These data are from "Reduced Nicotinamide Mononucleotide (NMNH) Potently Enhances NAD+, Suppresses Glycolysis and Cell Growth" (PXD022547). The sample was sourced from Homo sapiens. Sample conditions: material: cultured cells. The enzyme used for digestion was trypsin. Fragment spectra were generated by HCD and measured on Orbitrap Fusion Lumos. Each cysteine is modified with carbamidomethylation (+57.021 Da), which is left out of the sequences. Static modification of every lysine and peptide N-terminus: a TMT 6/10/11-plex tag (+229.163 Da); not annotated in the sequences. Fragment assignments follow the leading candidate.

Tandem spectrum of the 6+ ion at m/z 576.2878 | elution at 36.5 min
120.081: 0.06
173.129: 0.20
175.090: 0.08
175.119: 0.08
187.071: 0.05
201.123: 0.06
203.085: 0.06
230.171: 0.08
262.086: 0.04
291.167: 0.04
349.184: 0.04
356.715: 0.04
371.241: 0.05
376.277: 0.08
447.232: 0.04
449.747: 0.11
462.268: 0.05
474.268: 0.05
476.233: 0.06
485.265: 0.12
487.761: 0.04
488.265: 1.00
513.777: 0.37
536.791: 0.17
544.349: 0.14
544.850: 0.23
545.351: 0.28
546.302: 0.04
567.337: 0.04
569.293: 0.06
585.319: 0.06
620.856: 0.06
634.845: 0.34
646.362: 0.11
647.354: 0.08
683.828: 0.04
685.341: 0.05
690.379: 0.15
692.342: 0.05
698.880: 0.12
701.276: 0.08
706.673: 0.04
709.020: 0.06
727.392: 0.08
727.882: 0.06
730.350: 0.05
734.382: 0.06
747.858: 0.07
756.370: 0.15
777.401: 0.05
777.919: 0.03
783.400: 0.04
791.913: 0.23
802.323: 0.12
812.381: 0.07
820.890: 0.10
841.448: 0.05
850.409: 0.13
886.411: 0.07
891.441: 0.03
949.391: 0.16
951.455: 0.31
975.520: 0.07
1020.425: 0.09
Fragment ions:
- y1+ +R, 175.119
- y3+ +PV, 371.241
- y6++ +QGR, 356.715
- y8++ +GE, 449.747
- y9++ +A, 485.265
- y10++ +G, 513.777
- y13++ +DNQ, 692.342
- y15++ +GA, 756.370
- y16++ +E, 820.890
- y17++ +M, 886.411
- b6+, 975.520
- b6++, 488.265
- b7++ +P, 536.791
- b8++ +P, 585.319
- b10++ +VQ, 698.880
- b11++ +G, 727.392
- b12++ +E, 791.913
- y5-NH3+, 567.337
- y11-NH3++, 569.293
- y13-NH3++, 683.828
- y15-NH3++, 747.858
- y16-NH3++, 812.381
- b12-NH3++, 783.400
- int(GE), 187.071
- whole tag, 230.171
Interpretation: RPQYSNPPVQGEVMEGADNQGAGEQGRPVR
Reliability: 99%
Not ruled out: n/a
Modified residues: only the fixed ones
Mass error: -0.7 ppm
Explained intensity: 47%
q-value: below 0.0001
Protein: Y-box-binding protein 1 (YBX1, P67809)
Taxon: Homo sapiens
Order not shown by the fragments: R1-N6, V9-Q10, G16-A17, D18-Q20, G23-E24, Q25-R27, P28-V29